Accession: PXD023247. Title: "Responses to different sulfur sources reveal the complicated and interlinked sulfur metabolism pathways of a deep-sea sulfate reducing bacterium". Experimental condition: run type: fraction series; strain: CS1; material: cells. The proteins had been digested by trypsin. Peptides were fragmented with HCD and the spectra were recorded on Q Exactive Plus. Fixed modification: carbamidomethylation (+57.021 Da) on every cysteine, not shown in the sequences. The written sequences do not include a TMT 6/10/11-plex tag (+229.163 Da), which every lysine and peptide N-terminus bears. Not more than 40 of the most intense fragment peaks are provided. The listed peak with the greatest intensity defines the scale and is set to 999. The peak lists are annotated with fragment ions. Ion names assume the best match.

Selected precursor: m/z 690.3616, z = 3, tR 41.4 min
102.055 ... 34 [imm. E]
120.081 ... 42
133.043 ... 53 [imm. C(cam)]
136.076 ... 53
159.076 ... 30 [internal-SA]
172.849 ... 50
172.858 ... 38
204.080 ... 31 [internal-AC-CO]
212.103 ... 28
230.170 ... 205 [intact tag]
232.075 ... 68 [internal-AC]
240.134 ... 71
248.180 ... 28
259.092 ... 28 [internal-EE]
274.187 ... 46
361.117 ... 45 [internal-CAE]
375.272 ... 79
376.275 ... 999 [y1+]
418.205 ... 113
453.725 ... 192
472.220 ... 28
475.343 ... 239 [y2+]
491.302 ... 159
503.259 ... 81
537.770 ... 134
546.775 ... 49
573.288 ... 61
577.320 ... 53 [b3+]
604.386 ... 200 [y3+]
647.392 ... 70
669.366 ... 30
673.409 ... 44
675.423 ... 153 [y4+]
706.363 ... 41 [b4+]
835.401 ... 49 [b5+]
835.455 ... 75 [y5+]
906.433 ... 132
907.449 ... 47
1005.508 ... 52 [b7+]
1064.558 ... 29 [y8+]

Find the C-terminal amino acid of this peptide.
Lysine (K)

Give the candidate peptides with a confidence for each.
M(ox)SIEEAVSAACAEVK - almost certain